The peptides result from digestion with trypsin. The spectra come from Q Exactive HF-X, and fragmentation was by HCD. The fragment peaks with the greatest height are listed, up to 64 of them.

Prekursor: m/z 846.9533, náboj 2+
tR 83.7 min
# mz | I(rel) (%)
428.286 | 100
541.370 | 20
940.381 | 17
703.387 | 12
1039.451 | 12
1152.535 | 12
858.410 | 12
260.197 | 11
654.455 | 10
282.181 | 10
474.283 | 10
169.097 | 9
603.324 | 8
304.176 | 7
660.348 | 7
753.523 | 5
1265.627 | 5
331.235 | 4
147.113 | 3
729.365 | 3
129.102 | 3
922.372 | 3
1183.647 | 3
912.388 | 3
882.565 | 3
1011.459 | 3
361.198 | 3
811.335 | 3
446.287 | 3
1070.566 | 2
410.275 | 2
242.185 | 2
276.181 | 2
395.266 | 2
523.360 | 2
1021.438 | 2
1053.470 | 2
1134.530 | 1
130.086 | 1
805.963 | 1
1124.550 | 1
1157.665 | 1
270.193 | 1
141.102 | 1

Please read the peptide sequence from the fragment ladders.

Precursor: m/z 846.9533; charge: 2+; neutral mass: 1691.892 Da.

y-ion ladder, read starting at the C-terminus, from H2O plus a proton (19.018):
y1 147.113: +128.095 = K
y2 260.197: +113.084 = L/I
y3 331.235: +71.038 = A
y4 428.286: +97.051 = P
y5 541.370: +113.084 = L/I
y6 654.455: +113.085 = L/I
y7 753.523: +99.068 = V
y8 882.565: +129.042 = E
Difference between MH+ and the last y ion: 810.33 = a gap, left open

The b-ion series, read from the N-terminus, with a start of 1.007 (one proton):
b2 304.176: +303.169 = a mass that would fit F + R
b3 361.198: +57.022 = G
b4 474.283: +113.085 = L/I
b5 603.324: +129.041 = E
b6 660.348: +57.024 = G
b7 811.335: +150.987 = C(+47.98)
b8 940.381: +129.046 = E
b9 1039.451: +99.070 = V
b10 1152.535: +113.084 = L/I
b11 1265.627: +113.092 = L/I

Combined: {303.169}GLEGC[Trioxidation]EVLLPALK. These steps give only the mass of each gap. Mass does not tell L from I, so L stands for either.

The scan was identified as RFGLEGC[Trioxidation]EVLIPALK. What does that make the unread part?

RF weighs 303.170, for the gap of 303.169.
The peptide's calculated mass is 1691.892 Da.

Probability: 90%
Fragment ions: 129.102 (y1-18), 130.086 (y1-17), 141.102 (internal PA-28), 147.113 (y1), 169.097 (internal PA), 242.185 (y2-18), 260.197 (y2), 276.181 (a2), 282.181 (internal IPA), 304.176 (b2), 331.235 (y3), 361.198 (b3), 395.266 (internal LIPA), 410.275 (y4-18), 428.286 (y4), 446.287 (a4), 474.283 (b4), 541.370 (y5), 603.324 (b5), 654.455 (y6), 660.348 (b6), 753.523 (y7), 811.335 (b7), 882.565 (y8), 912.388 (a8), 922.372 (b8-18), 940.381 (b8), 1011.459 (a9), 1021.438 (b9-18), 1039.451 (b9), 1134.530 (b10-18), 1152.535 (b10), 1265.627 (b11)